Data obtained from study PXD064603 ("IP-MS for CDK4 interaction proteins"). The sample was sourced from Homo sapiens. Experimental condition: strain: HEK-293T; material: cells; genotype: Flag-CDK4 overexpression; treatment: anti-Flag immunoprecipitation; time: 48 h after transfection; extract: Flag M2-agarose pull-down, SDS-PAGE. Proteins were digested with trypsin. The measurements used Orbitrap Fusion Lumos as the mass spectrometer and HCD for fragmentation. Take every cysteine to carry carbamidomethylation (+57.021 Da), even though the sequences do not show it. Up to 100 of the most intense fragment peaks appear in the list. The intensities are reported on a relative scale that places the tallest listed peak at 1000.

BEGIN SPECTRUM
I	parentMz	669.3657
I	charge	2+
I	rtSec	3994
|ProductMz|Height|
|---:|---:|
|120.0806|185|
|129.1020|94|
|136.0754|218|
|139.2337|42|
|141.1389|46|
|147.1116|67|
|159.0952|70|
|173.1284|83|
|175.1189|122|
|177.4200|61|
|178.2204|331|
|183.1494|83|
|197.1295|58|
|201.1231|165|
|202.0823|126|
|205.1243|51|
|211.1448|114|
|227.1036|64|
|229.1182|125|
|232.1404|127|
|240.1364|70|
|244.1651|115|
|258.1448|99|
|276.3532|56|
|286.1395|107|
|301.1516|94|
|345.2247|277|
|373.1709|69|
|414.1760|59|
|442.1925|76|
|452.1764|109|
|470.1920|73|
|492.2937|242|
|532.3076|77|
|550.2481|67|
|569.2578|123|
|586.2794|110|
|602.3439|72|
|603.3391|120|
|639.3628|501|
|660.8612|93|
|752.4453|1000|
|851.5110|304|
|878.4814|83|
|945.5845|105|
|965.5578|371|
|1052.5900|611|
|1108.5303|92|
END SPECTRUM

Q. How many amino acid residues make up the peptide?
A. The peptide is 12 residues long.

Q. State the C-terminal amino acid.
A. Arginine (R)

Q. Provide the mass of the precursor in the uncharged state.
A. 1336.717 Da, where the mass equals 2 times (m/z − 1.00728).

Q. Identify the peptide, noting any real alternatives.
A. N(+0.98)GLSNVLFFGLR 0.95

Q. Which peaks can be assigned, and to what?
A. 120.0806 is imm(F), 173.1284 is int LS-CO, 175.1189 is y1, 201.1231 is int LS, 202.0823 is int SN, 258.1448 is a3, 286.1395 is b3, 301.1516 is int SNV, 345.2247 is y3, 373.1709 is b4, 470.1920 is b5-NH3, 492.2937 is y4, 569.2578 is b6-NH3, 586.2794 is b6, 603.3391 is y11-NH3^2, 639.3628 is y5, 752.4453 is y6, 851.5110 is y7, 965.5578 is y8, 1052.5900 is y9

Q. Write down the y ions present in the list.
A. y1, y3, y4, y5, y6, y7, y8 and y9.

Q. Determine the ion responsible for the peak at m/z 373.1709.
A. Ion b4 is the peak at m/z 373.1709: the first 4 residues (NGLS), charge 1+.

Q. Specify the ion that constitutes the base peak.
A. The ion y6 accounts for m/z 752.4453: the last 6 residues (LFFGLR), charge 1+.

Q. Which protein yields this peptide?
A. Mitochondrial nicotinamide adenine dinucleotide transporter SLC25A51 (SLC25A51, Q9H1U9), residues 183 to 194; the same sequence is also encoded elsewhere (other genes: 1).